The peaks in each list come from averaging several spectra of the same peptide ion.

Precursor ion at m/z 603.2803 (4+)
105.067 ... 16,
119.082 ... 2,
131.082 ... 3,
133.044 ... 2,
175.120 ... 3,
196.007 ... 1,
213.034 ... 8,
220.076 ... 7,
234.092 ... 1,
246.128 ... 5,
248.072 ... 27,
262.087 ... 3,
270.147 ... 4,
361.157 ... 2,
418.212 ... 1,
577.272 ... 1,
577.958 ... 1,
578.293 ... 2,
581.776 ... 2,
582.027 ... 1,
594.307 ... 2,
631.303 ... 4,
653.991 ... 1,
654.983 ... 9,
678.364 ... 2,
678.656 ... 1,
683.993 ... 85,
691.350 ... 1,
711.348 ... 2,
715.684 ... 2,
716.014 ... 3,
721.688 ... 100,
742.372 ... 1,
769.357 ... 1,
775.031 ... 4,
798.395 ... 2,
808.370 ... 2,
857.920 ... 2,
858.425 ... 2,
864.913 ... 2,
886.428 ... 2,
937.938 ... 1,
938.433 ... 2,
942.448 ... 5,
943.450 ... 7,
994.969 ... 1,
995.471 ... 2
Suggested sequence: SC[+57.0215]ISAC[+57.0215]GPRPGRC[+57.0215]C[+57.0215]ITAAPYR
Reliability: 90%
Elemental formula: C97H160N34O30S4
Calculated mass: 2409.0922 Da
Share of listed intensity explained: 76%
Fragment matches:
- 721.688: y19^3+
- 683.993: y18^3+
- 248.072: b2
- 654.983: y17^3+
- 220.076: a2
- 775.031: y20^3+
- 631.303: y16^3+
- 175.120: y1
- 858.425: y15-NH3^2+ isotope
- 361.157: b3
- 938.433: y16-NH3^2+ isotope
- 578.293: y15^3+ isotope
- 711.348: y12^2+
- 857.920: y15-NH3^2+
- 133.044: immonium C(cam)
- 678.364: y6
- 577.958: y15^3+
- 937.938: y16-NH3^2+
- 418.212: y3-NH3

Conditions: The sample under study is from Homo sapiens. Fragmentation type: HCD.